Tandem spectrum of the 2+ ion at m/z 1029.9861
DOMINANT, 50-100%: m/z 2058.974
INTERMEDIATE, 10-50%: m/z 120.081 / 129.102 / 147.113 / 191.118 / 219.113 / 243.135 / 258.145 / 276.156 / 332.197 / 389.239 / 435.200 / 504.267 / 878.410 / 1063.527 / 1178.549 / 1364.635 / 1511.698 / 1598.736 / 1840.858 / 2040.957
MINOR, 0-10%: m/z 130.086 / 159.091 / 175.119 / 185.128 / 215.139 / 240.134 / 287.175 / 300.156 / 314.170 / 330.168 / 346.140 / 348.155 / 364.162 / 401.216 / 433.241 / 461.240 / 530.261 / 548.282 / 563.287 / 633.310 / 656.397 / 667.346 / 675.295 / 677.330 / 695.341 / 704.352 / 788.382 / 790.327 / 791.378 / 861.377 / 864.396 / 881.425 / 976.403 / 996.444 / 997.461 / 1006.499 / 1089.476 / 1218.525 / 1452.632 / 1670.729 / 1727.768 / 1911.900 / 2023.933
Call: FALESFWDGKSSAEDLEK (prob. 99%)
Modifications: none | Molecular formula: C93H135N21O32 | Monoisotopic mass: 2057.9582 Da | Share of listed intensity explained: 87% | Order not shown by the fragments: none
Assigned peaks:
mz,ion
2058.974,precursor
1598.736,y14
1364.635,y12
1063.527,y10
1178.549,y11
219.113,b2
878.410,y8
332.197,b3
1511.698,y13
147.113,y1
129.102,y1-18
1840.858,y16
389.239,y3
120.081,Imm-F
276.156,y2
243.135,int(LE)
504.267,y4
258.145,y2-18
191.118,a2
461.240,b4
791.378,y7
130.086,y1-17
1670.729,b15
633.310,y5
159.091,Imm-W
1727.768,y15
695.341,b6
433.241,a4
330.168,int(LES)
704.352,y6
864.396,y15^2+
185.128,int(AL)
314.170,int(ALE)
1006.499,y9
881.425,b7
530.261,b5-18
1911.900,y17
215.139,int(LE-28)
677.330,b6-18
996.444,b8
861.377,y8-17
667.346,a6

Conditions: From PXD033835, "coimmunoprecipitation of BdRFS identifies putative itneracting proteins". Sample species: Brachypodium distachyon. Experimental condition: material: leaf; health: healthy; extract: co-immunoprecipitation eluate, in-gel trypsin digest. Protease used: trypsin. Analysis was carried out on Q Exactive HF. Fragments with a clear isotope pattern were recalculated as singly charged ions.